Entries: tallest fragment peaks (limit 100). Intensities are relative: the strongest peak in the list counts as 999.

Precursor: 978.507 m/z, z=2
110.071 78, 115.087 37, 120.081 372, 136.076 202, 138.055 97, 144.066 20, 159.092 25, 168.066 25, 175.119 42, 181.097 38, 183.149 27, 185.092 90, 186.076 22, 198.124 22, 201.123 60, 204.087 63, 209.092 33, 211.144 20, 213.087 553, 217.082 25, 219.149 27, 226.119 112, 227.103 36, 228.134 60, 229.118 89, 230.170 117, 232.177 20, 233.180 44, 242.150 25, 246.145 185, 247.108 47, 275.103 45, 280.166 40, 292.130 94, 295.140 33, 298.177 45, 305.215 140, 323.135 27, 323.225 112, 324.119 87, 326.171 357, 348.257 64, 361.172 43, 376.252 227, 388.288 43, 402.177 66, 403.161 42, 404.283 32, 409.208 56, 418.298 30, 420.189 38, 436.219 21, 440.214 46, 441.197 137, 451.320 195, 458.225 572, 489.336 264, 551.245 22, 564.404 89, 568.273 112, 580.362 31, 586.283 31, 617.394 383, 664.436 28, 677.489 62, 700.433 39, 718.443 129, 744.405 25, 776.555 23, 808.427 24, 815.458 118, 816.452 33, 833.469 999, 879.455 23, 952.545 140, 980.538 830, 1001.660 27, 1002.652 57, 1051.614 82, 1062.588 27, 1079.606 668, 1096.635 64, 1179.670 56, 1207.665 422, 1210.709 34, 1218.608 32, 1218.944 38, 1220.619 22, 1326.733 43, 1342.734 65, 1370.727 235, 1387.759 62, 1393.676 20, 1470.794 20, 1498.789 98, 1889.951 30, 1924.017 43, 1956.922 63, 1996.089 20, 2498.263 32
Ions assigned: 246.145 is y2, 361.172 is y3, 458.225 is y4, 586.283 is y5, 376.252 is b1, 489.336 is b2, 617.394 is b3, 718.443 is b4, 833.469 is b5, 980.538 is b6, 1079.606 is b7, 1207.665 is b8, 1370.727 is b9, 1498.789 is b10, 228.134 is y2-H2O, 229.118 is y2-NH3, 440.214 is y4-H2O, 441.197 is y4-NH3, 568.273 is y5-H2O, 700.433 is b4-H2O, 815.458 is b5-H2O, 1062.588 is b7-NH3, 348.257 is a1, 952.545 is a6, 1051.614 is a7, 1179.670 is a8, 1342.734 is a9, 1470.794 is a10, 185.092 is internal PD-CO, 198.124 is internal QP-CO, 213.087 is internal PD, 217.082 is internal TD, 226.119 is internal QP, 242.150 is internal IQ, 292.130 is internal QY, 326.171 is internal PDL, 420.189 is internal QYQ, 120.081 is imm F, 136.076 is imm Y, 305.215 is intact tag
Top hit: [+304.2071]-AIQTDFVQYQPDLN (99%)
Modifications: a TMTpro tag on the N-terminus; Formula: C82[13C]7H135N19[15N]2O28; Calculated monoisotopic mass: 1954.9961 Da; Share of listed intensity explained: 75%; Bond coverage: 12 of 13; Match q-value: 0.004; Protein: Syntaphilin (Snph, B5DF41); Residues: 313-326; Measured neutral mass: 1954.999 Da; Peptide ends: one end was not made by the enzyme

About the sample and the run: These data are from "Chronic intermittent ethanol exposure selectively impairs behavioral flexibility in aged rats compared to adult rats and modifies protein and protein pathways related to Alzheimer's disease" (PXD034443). The sample was prepared from Rattus norvegicus. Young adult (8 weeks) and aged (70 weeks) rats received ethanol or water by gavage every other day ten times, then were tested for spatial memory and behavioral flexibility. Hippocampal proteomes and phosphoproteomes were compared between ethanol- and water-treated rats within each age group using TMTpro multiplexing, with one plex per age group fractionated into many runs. The sample: material: hippocampus; time: young adult (8 weeks old at start); tmt mix: ethanol gavage and water gavage rats; fraction: 20. The digestion used trypsin. Data were collected on Q Exactive HF.